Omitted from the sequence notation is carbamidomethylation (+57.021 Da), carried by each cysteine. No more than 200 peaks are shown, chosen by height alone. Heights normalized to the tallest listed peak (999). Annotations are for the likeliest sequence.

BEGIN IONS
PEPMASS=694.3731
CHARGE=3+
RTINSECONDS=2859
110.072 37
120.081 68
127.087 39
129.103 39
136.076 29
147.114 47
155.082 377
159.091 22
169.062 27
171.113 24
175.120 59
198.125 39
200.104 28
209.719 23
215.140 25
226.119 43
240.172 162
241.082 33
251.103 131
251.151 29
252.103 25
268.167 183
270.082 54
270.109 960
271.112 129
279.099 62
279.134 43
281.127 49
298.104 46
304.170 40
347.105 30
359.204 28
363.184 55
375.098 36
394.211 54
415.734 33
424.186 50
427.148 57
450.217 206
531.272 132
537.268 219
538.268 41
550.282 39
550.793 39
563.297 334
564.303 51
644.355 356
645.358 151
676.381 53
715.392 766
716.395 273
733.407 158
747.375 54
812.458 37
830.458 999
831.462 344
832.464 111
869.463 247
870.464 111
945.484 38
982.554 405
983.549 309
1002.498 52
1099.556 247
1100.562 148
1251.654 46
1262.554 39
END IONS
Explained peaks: 110.072 imm(H); 127.087 int. PG-CO; 155.082 int. PG; 171.113 int. GL; 175.120 y1; 226.119 int. APG; 251.151 int. HI; 268.167 int. PGL; 270.109 int. PGD; 271.112 int. PGD M+1; 281.127 b2; 363.184 y3; 394.211 b3; 415.734 y8²⁺; 424.186 int. PGDPG; 450.217 y4; 531.272 b4; 537.268 int. PGLPGD; 538.268 int. PGLPGD M+1; 550.282 y11²⁺; 563.297 y5; 564.303 y5 M+1; 644.355 b5; 645.358 b5 M+1; 676.381 y6; 715.392 b6; 716.395 b6 M+1; 733.407 y7; 812.458 y8-H2O; 830.458 y8; 831.462 y8 M+1; 832.464 y8 M+2; 869.463 b8; 870.464 b8 M+1; 945.484 y9; 982.554 b9; 1002.498 y10; 1099.556 y11; 1100.562 y11 M+1; 1251.654 b12
Potential peptides:
  [Acetyl]-THIHLAPGLPGDPGIISGMR - confident
Mods: acetylation on the N-terminus | Intensity explained: 83% | Backbone bonds with an ion: 16 of 19 | Protein match: tRNA 2'-phosphotransferase 1 (TRPT1, Q86TN4) | Position in protein: 151-170 | Protein's organism: Homo sapiens | Precursor neutral mass: 2080.097 Da | Order not shown by the fragments: T1-H2, P7-G8, G18-M19

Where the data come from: Taxon: Homo sapiens. Digest: trypsin. Note that fragmentation was by HCD.